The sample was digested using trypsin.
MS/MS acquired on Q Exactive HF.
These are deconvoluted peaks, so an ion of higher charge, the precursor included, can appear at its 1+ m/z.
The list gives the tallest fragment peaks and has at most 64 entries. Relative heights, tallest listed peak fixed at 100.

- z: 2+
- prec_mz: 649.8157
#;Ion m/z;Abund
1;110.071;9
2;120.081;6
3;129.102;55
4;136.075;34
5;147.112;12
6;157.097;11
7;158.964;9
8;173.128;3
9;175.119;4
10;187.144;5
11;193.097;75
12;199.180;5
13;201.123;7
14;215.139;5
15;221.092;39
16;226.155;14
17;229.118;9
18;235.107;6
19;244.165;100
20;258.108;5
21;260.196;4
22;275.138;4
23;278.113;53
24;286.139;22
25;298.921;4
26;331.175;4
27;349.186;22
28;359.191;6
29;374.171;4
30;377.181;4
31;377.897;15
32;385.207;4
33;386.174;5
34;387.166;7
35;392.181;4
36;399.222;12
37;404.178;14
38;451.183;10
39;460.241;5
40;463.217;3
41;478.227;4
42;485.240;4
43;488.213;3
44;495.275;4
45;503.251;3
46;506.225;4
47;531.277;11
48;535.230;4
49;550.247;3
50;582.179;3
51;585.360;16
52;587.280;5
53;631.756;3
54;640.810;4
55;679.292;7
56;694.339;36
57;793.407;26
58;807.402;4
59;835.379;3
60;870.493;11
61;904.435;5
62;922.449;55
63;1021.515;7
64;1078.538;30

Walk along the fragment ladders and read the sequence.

With a charge of 2+, the precursor at m/z 649.8157 amounts to 1297.617 Da as a neutral molecule.

In the y series, reading runs from the C-terminus and begins at water plus a proton (19.018):
y1 147.112: +128.094 = K
y2 244.165: +97.053 = P
y3 359.191: +115.026 = D
y4 460.241: +101.050 = T
y5 531.277: +71.036 = A
y6 694.339: +163.062 = Y
y7 793.407: +99.068 = V
y8 922.449: +129.042 = E
y9 1021.515: +99.066 = V
y10 1078.538: +57.023 = G
Going from the last y ion to the whole peptide (MH+): 220.09 = a gap, perhaps G + Y

b fragments, read from the N-terminus, starting with one proton (1.007):
b2 221.092: +220.085 = a gap, perhaps G + Y
b3 278.113: +57.021 = G
b4 377.181: +99.068 = V
b5 506.225: +129.044 = E

Sequence with mass gaps: [220.085]GVEVYATDPK.

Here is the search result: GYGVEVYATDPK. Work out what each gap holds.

220.085 Da is GY, whose residues add up to 220.085.
Whole peptide: calculated 1297.619 Da, measured 1297.617.

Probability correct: 99%
Interpreted peaks:
129.102 y1-H2O
136.075 Y immonium
147.112 y1
157.097 int. GV
193.097 a2
201.123 int. VE-CO
221.092 b2
226.155 y2-H2O
229.118 int. VE
235.107 int. YA
244.165 y2
278.113 b3
286.139 int. GVE
349.186 a4
359.191 y3
374.171 int. EVY-H2O
377.181 b4
385.207 int. GVEV
392.181 int. EVY
451.183 int. YATD
460.241 y4
463.217 int. EVYA
478.227 a5
488.213 b5-H2O
506.225 b5
531.277 y5
587.280 b6-H2O
640.810 precursor-H2O++
694.339 y6
793.407 y7
904.435 y8-H2O
922.449 y8
1021.515 y9
1078.538 y10